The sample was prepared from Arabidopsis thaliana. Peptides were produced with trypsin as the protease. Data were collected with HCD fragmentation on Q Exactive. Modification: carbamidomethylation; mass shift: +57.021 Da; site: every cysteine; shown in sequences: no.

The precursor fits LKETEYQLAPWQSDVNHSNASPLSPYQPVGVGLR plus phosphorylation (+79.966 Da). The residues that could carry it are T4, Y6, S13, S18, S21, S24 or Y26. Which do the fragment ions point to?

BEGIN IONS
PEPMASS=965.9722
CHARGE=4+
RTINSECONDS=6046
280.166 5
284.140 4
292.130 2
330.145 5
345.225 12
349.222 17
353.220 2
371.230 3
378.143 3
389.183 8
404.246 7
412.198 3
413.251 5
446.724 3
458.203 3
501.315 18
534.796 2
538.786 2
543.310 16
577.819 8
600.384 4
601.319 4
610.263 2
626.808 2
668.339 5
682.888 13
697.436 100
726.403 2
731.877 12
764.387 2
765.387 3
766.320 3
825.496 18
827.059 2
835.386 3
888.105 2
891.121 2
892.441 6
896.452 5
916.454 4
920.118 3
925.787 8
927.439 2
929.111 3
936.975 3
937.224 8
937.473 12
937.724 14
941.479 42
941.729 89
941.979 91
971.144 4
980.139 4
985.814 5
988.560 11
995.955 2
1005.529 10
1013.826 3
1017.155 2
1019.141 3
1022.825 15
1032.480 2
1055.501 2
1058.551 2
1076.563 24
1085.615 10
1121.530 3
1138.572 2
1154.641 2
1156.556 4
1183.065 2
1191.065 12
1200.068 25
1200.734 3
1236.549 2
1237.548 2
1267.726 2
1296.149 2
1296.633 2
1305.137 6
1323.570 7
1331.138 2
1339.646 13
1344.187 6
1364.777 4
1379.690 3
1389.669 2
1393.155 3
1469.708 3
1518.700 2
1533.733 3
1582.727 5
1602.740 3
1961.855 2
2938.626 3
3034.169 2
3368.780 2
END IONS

What is seen for y(10)^2 at 543.310, y(9) at 988.560 and y(10) at 1085.615 fits S24 and does not fit Y26. A fit to y(13)^2 at 731.877, b(21)^2 at 1200.068 and b(23)^2 at 1305.137 is obtained with S24 and not with S21. S24 accounts for y(13)^2 at 731.877, b(21)^2 at 1200.068 and b(23)^2 at 1305.137, which S18 cannot do. Localized to S24: LKETEYQLAPWQSDVNHSNASPLS[+79.9663]PYQPVGVGLR.

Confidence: near certain, 99%
Marked peaks:
| m/z | ion |
|---|---|
| 284.140 | int PW |
| 292.130 | int YQ |
| 345.225 | y(3) |
| 349.222 | y(7)^2 |
| 353.220 | b(3)-H2O |
| 371.230 | b(3) |
| 378.143 | int PLS[+79.9663] |
| 389.183 | int PYQ |
| 412.198 | int PWQ |
| 413.251 | y(8)^2 |
| 446.724 | b(7)^2 |
| 501.315 | y(5) |
| 534.796 | y(10)-NH3^2 |
| 538.786 | b(9)^2 |
| 543.310 | y(10)^2 |
| 577.819 | y(11)-H3PO4^2 |
| 600.384 | y(6) |
| 601.319 | b(5) |
| 626.808 | y(11)^2 |
| 682.888 | y(13)-H3PO4^2 |
| 697.436 | y(7) |
| 726.403 | y(14)-H3PO4^2 |
| 731.877 | y(13)^2 |
| 764.387 | b(6) |
| 766.320 | int PLS[+79.9663]PYQ |
| 825.496 | y(8) |
| 892.441 | b(7) |
| 929.111 | y(25)^3 |
| 941.479 | prec-H3PO4^4 |
| 941.729 | prec-H3PO4^4 13C |
| 941.979 | prec-H3PO4^4 13C2 |
| 988.560 | y(9) |
| 1005.529 | b(8) |
| 1058.551 | b(9)-H2O |
| 1076.563 | b(9) |
| 1085.615 | y(10) |
| 1138.572 | y(22)-H3PO4^2 |
| 1154.641 | y(11)-H3PO4 |
| 1156.556 | b(20)^2 |
| 1191.065 | b(21)-H2O^2 |
| 1200.068 | b(21)^2 |
| 1267.726 | y(12)-H3PO4 |
| 1296.633 | b(23)-NH3^2 |
| 1305.137 | b(23)^2 |
| 1339.646 | b(24)-H3PO4^2 |
| 1364.777 | y(13)-H3PO4 |
| 1379.690 | y(26)-H3PO4^2 |
| 1393.155 | y(25)^2 |
| 1469.708 | b(26)-H3PO4^2 |
| 1518.700 | b(26)^2 |
| 1533.733 | b(27)-H3PO4^2 |
| 1582.727 | b(27)^2 |